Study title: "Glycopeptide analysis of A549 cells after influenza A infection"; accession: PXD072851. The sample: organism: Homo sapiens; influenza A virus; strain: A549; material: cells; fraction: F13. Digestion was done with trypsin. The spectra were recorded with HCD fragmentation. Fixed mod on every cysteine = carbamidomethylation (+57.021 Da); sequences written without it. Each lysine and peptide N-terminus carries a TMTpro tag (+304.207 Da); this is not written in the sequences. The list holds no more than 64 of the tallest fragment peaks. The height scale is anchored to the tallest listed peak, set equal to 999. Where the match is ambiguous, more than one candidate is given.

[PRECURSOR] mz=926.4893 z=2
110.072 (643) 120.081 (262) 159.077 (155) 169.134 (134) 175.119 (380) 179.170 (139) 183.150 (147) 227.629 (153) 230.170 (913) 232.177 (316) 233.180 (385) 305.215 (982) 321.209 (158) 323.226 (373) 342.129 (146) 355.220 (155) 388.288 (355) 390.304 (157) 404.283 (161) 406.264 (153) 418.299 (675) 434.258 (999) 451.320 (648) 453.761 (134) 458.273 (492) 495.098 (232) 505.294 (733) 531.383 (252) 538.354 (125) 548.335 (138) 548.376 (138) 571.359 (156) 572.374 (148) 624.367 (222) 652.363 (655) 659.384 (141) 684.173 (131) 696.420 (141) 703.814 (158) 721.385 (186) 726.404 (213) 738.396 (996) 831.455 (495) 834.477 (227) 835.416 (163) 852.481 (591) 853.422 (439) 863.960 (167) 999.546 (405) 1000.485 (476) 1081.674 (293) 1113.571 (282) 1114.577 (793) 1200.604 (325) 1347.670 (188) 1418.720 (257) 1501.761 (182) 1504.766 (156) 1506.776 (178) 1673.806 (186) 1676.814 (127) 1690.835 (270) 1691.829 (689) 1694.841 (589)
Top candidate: EAFSLFDKDGD - 99%
Modified residues: only the fixed ones
Calculated monoisotopic mass: 1850.9547 Da
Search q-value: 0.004
Marked peaks: 738.40 [y4] | 853.42 [y5] | 1000.49 [y6] | 1113.57 [y7] | 1200.60 [y8] | 1347.67 [y9] | 1418.72 [y10] | 434.26 [b1] | 505.29 [b2] | 652.36 [b3] | 852.48 [b5] | 999.55 [b6] | 1114.58 [b7] | 831.46 [b9++] | 835.42 [y5-H2O] | 721.39 [b4-H2O] | 834.48 [b5-H2O] | 406.26 [a1] | 624.37 [a3] | 548.34 [internal DK] | 120.08 [imm. F] | 305.22 [whole tag]